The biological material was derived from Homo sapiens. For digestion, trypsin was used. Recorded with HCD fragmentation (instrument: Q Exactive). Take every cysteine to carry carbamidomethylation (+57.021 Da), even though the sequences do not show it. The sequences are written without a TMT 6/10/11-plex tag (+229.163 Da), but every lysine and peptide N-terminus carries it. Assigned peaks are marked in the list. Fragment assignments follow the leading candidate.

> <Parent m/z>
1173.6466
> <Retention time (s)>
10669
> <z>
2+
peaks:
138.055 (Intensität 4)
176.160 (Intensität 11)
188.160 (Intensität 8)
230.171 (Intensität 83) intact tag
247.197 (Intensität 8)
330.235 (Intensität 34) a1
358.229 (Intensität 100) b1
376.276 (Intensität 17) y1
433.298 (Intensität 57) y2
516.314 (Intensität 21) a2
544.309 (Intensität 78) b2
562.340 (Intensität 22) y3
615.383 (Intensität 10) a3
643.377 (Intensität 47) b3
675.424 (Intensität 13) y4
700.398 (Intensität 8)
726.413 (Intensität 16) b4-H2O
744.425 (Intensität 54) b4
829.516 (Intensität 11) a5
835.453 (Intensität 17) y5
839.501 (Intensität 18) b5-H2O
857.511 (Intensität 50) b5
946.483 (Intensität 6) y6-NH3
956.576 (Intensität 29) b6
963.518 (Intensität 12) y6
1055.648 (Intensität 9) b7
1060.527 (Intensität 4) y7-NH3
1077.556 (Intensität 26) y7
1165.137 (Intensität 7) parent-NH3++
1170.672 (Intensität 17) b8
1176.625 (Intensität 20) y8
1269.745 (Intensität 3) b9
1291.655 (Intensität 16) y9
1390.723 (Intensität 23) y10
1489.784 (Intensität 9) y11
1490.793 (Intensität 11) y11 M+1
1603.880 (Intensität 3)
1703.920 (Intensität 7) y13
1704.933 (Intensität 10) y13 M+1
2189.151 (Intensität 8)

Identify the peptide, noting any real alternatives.
QWVTLVVDVNQCLEGK
Posterior probability: 0.99

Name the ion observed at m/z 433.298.
The peak at m/z 433.298 is the ion y2, which here means the last 2 residues (GK), charge 1+.